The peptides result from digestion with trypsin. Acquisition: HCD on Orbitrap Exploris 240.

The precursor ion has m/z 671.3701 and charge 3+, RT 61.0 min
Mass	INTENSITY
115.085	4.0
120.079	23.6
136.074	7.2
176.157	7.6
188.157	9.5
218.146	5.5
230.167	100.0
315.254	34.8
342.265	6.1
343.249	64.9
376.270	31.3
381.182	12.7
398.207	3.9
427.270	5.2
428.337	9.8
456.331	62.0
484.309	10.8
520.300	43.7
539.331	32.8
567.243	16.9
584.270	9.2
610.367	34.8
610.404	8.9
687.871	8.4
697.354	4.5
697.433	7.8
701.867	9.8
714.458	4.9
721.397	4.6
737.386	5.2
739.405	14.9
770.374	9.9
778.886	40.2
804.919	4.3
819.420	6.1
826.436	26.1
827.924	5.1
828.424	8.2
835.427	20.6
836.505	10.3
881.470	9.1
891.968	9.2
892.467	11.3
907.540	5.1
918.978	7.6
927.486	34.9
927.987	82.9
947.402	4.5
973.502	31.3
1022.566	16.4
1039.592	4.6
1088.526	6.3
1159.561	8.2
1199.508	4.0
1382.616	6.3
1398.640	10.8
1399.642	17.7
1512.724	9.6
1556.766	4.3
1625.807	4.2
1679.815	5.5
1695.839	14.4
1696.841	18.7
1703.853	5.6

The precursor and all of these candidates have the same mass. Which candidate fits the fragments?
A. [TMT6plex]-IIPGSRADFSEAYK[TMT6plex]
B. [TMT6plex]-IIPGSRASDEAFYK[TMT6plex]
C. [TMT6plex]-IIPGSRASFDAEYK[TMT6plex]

A; [TMT6plex]-IIPGSRADFSEAYK[TMT6plex]. Tally of matched b and y ions: 20 for A, 14 for B and 15 for C.

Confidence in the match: high
Peak assignments:
230.167  tag ion
343.249  b(1)
456.331  b(2)
520.300  b(8)^2
778.886  y(12)^2
315.254  a(1)
610.367  y(3)
539.331  y(2)
973.502  y(6)
376.270  y(1)
826.436  y(5)
120.079  immonium F
835.427  y(13)^2
1022.566  b(8)-NH3
739.405  y(4)
836.505  b(6)-NH3
770.374  y(12)-NH3^2
701.867  b(11)^2
428.337  a(2)
584.270  int(PGSRAD)
610.404  b(4)
1159.561  y(8)
697.433  b(5)
136.074  immonium Y
1088.526  y(7)
737.386  b(12)^2
427.270  b(6)^2
907.540  b(7)-NH3
721.397  y(4)-H2O
1039.592  b(8)
1556.766  y(12)
398.207  int(PGSR)